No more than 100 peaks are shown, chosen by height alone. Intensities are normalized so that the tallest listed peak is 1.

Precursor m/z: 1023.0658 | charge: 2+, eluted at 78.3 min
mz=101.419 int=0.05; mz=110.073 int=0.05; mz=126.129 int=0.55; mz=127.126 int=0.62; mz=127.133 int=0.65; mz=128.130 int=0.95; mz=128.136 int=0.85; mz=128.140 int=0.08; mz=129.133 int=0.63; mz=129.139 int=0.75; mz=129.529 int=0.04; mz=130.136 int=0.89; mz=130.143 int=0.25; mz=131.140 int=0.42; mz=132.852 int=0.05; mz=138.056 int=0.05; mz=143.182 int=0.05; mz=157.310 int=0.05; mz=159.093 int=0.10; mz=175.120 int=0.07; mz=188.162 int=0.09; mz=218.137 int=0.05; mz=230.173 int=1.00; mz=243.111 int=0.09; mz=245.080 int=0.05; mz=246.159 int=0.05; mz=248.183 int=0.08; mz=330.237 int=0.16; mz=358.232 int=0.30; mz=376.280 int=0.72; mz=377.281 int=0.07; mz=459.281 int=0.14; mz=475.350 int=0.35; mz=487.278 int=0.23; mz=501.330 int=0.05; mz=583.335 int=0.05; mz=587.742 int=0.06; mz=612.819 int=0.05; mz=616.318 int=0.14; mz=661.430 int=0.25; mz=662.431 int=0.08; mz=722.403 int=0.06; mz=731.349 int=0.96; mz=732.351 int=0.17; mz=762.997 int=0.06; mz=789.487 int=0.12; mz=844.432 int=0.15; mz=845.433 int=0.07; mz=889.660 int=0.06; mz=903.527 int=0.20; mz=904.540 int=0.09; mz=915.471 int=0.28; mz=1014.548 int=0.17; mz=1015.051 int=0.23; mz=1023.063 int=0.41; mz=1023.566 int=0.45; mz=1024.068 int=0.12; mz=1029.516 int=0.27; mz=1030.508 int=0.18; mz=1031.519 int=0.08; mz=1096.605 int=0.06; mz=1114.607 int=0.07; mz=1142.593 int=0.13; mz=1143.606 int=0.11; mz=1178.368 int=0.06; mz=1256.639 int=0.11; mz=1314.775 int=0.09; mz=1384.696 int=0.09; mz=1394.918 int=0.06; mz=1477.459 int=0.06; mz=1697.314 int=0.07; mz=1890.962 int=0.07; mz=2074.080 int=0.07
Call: [+229.1629]-QEEDLANINQWVK[+229.1629]
How sure: high, 99%
Calculated mass: 2044.0995 Da
Backbone bonds with an ion: 12 of 12
Interpreted peaks: 126.129 tag reporter, 127.126 tag reporter, 127.133 tag reporter, 128.130 tag reporter, 128.136 tag reporter, 128.140 tag reporter, 129.133 tag reporter, 129.139 tag reporter, 130.136 tag reporter, 130.143 tag reporter, 131.140 tag reporter, 159.093 Imm-W, 230.173 cleaved tag, 243.111 internal-NQ, 245.080 internal-ED, 330.237 a(1), 358.232 b(1), 376.280 y(1), 377.281 y(1) isotope, 459.281 a(2), 475.350 y(2), 487.278 b(2), 616.318 b(3), 661.430 y(3), 662.431 y(3) isotope, 731.349 b(4), 732.351 b(4) isotope, 789.487 y(4), 844.432 b(5), 845.433 b(5) isotope, 903.527 y(5), 915.471 b(6), 1014.548 precursor-NH3²⁺, 1015.051 precursor-NH3²⁺ isotope, 1023.063 precursor²⁺, 1023.566 precursor²⁺ isotope, 1024.068 precursor²⁺ 2nd isotope, 1029.516 b(7), 1114.607 a(8), 1142.593 b(8), 1143.606 b(8) isotope, 1256.639 b(9), 1314.775 y(9), 1384.696 b(10)

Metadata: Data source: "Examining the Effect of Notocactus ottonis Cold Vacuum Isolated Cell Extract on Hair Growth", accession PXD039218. The sample: organism: Mus musculus; material: skin; treatment: vehicle (propylene glycol, ethanol, water); time: 1 week; fraction: 4. The proteins were cleaved with trypsin. How were the spectra acquired? On Q Exactive, using HCD.